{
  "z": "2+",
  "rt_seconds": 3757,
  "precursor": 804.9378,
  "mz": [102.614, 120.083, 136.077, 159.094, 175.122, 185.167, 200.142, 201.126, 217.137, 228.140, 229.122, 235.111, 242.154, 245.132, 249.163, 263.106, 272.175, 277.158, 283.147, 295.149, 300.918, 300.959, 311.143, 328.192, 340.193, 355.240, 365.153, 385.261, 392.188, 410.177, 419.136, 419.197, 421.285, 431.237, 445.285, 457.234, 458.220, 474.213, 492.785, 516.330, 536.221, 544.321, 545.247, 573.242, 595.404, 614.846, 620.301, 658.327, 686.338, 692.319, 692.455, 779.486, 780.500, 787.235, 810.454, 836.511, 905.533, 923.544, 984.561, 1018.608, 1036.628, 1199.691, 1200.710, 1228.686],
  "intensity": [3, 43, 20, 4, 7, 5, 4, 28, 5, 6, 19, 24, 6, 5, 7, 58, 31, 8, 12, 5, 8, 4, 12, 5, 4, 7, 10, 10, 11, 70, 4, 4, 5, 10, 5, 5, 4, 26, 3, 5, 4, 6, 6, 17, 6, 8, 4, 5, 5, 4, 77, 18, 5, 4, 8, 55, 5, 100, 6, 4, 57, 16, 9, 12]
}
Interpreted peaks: imm(F) at 120.083, imm(Y) at 136.077, y1 at 175.122, int. LS at 201.126, a2 at 235.111, int. YL-CO at 249.163, b2 at 263.106, y2 at 272.175, int. YL at 277.158, int. FY-CO at 283.147, int. FF at 295.149, int. FY at 311.143, y3 at 385.261, b3 at 410.177, int. PPLL at 421.285, a4 at 545.247, b4 at 573.242, y5 at 595.404, y6 at 692.455, y7 at 779.486, y8 at 836.511, y9-H2O at 905.533, y9 at 923.544, y10 at 1036.628, y11 at 1199.691
Top candidate: DFFYLSGSPPLLPR 0.99
PTMs: none; Cleavages seen: 11 of 13; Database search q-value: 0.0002; Order taken from the database: D1-F2, P10-L11

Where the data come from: Recorded for this sample: material: bacterial cells; medium: meat simulation medium; time: exponential growth phase. For digestion, trypsin was used. The peptide ions were fragmented by HCD; the mass spectrometer was Q Exactive HF-X.